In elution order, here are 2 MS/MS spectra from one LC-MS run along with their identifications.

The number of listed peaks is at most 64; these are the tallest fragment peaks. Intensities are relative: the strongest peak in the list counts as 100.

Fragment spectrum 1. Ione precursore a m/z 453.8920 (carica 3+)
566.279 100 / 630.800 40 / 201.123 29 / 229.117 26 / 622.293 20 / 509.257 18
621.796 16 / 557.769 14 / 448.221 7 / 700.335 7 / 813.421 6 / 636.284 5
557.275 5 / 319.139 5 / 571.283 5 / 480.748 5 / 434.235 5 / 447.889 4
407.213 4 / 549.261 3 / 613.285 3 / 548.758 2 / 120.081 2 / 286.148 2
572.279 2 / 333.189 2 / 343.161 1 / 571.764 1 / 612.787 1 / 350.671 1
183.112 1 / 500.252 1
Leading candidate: VENGFLEHTTGR (confidence 99%)
Ions assigned:
566.279 → y10(2+)
630.800 → y11(2+)
201.123 → a2
229.117 → b2
622.293 → y11-NH3(2+)
509.257 → y9(2+)
621.796 → y11-H2O(2+)
557.769 → y10-NH3(2+)
448.221 → prec-NH3(3+)
700.335 → y6
813.421 → y7
557.275 → y10-H2O(2+)
319.139 → int. NGF
480.748 → y8(2+)
434.235 → y4
447.889 → prec-H2O(3+)
407.213 → y7(2+)
120.081 → immonium F
286.148 → y5(2+)
333.189 → y3
343.161 → b3
350.671 → y6(2+)
500.252 → y9-H2O(2+)

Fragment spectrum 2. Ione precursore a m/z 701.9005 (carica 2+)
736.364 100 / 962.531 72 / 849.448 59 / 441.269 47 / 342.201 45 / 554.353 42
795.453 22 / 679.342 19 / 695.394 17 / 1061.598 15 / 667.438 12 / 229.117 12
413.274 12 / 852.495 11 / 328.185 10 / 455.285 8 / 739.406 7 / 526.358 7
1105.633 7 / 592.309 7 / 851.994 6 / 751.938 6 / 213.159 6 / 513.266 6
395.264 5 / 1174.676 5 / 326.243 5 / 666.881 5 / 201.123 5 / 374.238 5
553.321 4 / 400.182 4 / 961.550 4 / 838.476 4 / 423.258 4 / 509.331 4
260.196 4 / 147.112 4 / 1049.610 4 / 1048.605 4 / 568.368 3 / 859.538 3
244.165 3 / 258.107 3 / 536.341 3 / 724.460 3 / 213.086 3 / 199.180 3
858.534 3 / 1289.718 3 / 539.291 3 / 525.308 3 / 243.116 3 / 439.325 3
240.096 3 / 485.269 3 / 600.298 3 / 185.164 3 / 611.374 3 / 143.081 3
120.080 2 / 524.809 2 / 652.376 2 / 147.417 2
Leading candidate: IDLVLIGSSMNLK (confidence 99%)
Ions assigned:
736.364 → y7
962.531 → y9
849.448 → y8
441.269 → b4
342.201 → b3
554.353 → b5
679.342 → y6
1061.598 → y10
667.438 → b6
229.117 → b2
413.274 → a4
328.185 → int. DLV
526.358 → a5
592.309 → y5
213.159 → int. LV
1174.676 → y11
326.243 → int. LVL
201.123 → a2
374.238 → y3
423.258 → b4-H2O
260.196 → y2
147.112 → y1
536.341 → b5-H2O
724.460 → b7
1289.718 → y12
439.325 → int. LVLI
185.164 → int. LV-CO

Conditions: The spectra were recorded with HCD fragmentation. Source: synthetic peptides.